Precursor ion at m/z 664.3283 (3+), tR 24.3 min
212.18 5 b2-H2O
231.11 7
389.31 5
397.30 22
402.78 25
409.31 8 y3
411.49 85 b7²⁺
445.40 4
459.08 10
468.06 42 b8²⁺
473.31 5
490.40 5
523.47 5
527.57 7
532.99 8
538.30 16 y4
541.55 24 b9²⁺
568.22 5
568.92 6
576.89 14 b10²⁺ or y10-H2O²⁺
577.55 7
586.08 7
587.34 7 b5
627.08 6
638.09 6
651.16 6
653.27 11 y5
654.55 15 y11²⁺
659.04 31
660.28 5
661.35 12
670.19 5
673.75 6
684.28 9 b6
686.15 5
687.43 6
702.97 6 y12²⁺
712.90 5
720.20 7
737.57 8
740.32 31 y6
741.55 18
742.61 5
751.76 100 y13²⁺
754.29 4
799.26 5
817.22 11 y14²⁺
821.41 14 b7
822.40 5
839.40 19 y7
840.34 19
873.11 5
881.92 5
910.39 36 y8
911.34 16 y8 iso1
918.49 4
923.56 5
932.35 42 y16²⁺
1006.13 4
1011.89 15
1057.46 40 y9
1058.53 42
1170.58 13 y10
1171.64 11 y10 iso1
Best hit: KTEMPPHLFAVSDEAYR
Match probability: 0.99
PTMs: none
Monoisotopic mass: 1989.9618 Da
Error: +0.6 ppm
Share of listed intensity explained: 61%
Backbone bonds with an ion: 13 of 16
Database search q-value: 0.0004
Species: Caenorhabditis elegans

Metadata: Species: Caenorhabditis elegans. Young adult worms homogenized in NP-40 lysis buffer, Benzonase-treated; insoluble pellet washed, amyloids recovered in water washes and salted out with 200 mM NaCl; trypsin and chymotrypsin digestion; Orbitrap Fusion Lumos LC-MS/MS. Sample details: strain: N2; genotype: wild type; material: whole worms; time: young adult; extract: amyloid enrichment (water-recovered, NaCl-precipitated insoluble fraction). The protease used was trypsin. How were the spectra acquired? On Orbitrap Fusion Lumos, using HCD. Expect fragment mass errors of up to 0.5 m/z.